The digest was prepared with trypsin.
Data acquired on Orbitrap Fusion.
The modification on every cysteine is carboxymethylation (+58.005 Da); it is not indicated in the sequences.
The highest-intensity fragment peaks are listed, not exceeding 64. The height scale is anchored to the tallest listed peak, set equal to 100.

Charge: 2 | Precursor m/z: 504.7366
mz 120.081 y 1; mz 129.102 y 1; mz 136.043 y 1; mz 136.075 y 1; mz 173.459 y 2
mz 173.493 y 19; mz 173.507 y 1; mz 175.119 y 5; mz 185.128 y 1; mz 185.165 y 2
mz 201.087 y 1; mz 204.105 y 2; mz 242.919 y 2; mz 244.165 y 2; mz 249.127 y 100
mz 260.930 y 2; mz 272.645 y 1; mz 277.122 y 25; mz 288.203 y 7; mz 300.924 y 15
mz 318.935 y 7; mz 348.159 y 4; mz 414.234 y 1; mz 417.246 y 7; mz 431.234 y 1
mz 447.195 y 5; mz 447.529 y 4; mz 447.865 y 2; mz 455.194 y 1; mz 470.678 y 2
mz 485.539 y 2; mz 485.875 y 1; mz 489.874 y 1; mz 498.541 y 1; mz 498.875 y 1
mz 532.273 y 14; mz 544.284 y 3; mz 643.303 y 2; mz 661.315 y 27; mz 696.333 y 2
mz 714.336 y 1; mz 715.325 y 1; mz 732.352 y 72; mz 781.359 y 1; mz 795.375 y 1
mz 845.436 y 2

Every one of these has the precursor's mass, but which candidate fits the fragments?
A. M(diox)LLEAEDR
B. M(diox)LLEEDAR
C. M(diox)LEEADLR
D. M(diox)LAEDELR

M(diox)LAEDELR (D).

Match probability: 90%
Peak identities:
ion	m/z
y1 +R	175.12
y2 +L	288.20
y3 +E	417.25
y4 +D	532.27
y5 +E	661.32
y6 +A	732.35
y7 +L	845.44
b2 +M(diox)L	277.12
b3 +A	348.16
y5-H2O	643.30
y6-H2O	714.34
y6-NH3	715.33
a1	136.04
a2	249.13
int(LA)	185.13
int(AE)	201.09